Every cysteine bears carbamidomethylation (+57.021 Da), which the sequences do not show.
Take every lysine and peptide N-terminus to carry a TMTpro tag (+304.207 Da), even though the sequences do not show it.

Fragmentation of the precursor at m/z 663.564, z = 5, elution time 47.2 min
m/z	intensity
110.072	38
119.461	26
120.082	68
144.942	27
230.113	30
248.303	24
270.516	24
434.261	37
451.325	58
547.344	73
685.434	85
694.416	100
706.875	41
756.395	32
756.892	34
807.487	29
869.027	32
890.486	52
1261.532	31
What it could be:
1. EIFISNITQANPGIVTCLESHPHK: 0.90
Chemical formula: C135[13C]14H239N35[15N]4O43S; Monoisotopic mass: 3312.7786 Da; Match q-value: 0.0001; Precursor neutral mass: 3312.784 Da; Stretches of unproven order: S5-I14, T16-H21, P22-H23
Interpreted peaks: Imm-H = 110.072 | Imm-F = 120.082 | int. TQ = 230.113 | b1 = 434.261 | y1 = 451.325 | b2 = 547.344 | y3 = 685.434 | b3 = 694.416 | y9++ = 706.875 | y10++ = 756.395 | y10++ isotope = 756.892 | b4 = 807.487

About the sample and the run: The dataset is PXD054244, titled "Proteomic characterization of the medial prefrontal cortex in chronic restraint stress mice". The sample was taken from Mus musculus. Digest: trypsin. Spectra were acquired on Orbitrap Fusion Lumos.